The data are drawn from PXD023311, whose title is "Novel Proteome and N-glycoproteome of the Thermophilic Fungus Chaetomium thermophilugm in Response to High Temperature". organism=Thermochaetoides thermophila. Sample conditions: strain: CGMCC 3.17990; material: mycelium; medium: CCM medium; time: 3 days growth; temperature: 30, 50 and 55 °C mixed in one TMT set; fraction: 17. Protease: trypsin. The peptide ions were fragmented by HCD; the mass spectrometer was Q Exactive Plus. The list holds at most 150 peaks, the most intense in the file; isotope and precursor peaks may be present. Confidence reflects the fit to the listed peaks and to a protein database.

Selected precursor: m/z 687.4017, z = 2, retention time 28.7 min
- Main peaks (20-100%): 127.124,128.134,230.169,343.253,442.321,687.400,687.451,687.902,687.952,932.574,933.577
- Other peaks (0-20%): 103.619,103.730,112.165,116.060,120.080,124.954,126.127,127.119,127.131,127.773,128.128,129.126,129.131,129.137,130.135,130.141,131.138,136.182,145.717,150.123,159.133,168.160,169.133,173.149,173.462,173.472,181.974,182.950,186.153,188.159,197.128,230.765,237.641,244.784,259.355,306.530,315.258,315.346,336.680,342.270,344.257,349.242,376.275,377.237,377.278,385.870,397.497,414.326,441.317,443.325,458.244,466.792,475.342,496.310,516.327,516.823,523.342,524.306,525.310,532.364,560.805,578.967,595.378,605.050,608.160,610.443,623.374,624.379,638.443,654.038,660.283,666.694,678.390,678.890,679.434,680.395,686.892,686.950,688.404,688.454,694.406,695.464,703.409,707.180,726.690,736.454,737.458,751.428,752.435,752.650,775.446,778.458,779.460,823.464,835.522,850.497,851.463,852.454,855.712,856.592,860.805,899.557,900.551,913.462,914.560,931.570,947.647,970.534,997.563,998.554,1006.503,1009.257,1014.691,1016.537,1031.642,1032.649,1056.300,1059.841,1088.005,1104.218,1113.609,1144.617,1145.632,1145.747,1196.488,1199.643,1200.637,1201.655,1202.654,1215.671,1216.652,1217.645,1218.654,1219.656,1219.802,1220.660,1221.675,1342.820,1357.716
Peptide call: (tmt)-FFVGGNFK(tmt)
Conf.: 99%
Modified residues: a TMT 6/10/11-plex tag on the N-terminus and a TMT 6/10/11-plex tag on K8
Molecular formula: C62[13C]8H102N12[15N]2O14
Calculated monoisotopic mass: 1372.7909 Da
Mass error: -1.5 ppm
Matched intensity: 48%
Protein: Triosephosphate isomerase (CTHT_0025650, G0S613)
Measured neutral mass: 1372.789 Da
What each peak is: immonium F = 120.080 | tag reporter = 126.127 | tag reporter = 127.119 | tag reporter = 127.124 | tag reporter = 127.131 | tag reporter = 128.128 | tag reporter = 128.134 | tag reporter = 129.126 | tag reporter = 129.131 | tag reporter = 129.137 | tag reporter = 130.135 | tag reporter = 130.141 | tag reporter = 131.138 | intact tag = 230.169 | a1 = 349.242 | y1 = 376.275 | b1 = 377.237 | y1 M+1 = 377.278 | a2 = 496.310 | y2 = 523.342 | b2 = 524.306 | b2 M+1 = 525.310 | a3 = 595.378 | b3 = 623.374 | b3 M+1 = 624.379 | precursor-H2O^2 = 678.390 | precursor-NH3^2 = 678.890 | b4 = 680.395 | precursor^2 = 687.400 | precursor^2 M+1 = 687.902 | precursor^2 M+2 = 688.404 | y4 = 694.406 | y5 = 751.428 | y5 M+1 = 752.435 | a6 = 823.464 | y6 = 850.497 | b6 = 851.463 | y7 = 997.563
Likely also present: (tmt)-LVPVGFGVK(tmt) [z=2] - b2 = 442.321 | y2 = 475.342 | y3 = 532.364 | b4 = 638.443 | y4 = 679.434 | b5 = 695.464 | y5 = 736.454 | y6 = 835.522 | b7 = 899.557 | y7 = 932.574 | y8 = 1031.642